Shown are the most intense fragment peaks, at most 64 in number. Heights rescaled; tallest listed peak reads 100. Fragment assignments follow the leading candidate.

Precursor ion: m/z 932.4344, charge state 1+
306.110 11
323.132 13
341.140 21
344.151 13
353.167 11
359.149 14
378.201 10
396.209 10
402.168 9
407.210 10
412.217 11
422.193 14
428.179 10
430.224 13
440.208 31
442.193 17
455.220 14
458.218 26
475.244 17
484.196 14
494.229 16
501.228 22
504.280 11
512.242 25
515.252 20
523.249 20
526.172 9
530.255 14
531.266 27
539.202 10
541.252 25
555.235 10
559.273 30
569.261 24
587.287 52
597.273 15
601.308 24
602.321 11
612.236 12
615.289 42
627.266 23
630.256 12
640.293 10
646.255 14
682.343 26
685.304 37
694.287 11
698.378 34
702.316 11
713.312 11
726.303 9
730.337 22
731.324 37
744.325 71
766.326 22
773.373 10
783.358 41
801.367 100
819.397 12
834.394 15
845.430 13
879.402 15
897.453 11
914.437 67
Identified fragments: 455.220 (y4), 494.229 (y5-H2O), 512.242 (y5), 569.261 (y6), 587.287 (a6), 597.273 (b6-H2O), 615.289 (b6), 682.343 (y7), 726.303 (b7-H2O), 744.325 (b7), 801.367 (b8), 845.430 (y8), 914.437 (p-H2O)
ID: SYIGGHEGL (0.99)
Modified residues: none; Molecular formula: C41H61N11O14; Precursor error: -13.8 ppm; Protein match: Chromodomain-helicase-DNA-binding protein 1 (CHD1, O14646); Residues: 471-479; Species: Homo sapiens; Neutral mass: 931.427 Da; Residues the ladder does not order: none
Probably co-isolated: SPSSVTGNAL (1+, m/z 932.46): 359.149 (b4), 458.218 (b5), 475.244 (y5), 559.273 (b6), 730.337 (b8)

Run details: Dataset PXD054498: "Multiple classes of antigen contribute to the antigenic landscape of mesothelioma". The sample analysed here came from Homo sapiens. Conditions of this sample: material: pleural effusion cells; clinical group: epithelioid malignant pleural mesothelioma; extract: HLA class I peptides (W6/32 immunoprecipitation). The samples were not digested with a protease. Spectrometer: Bruker Daltonics timsTOF series.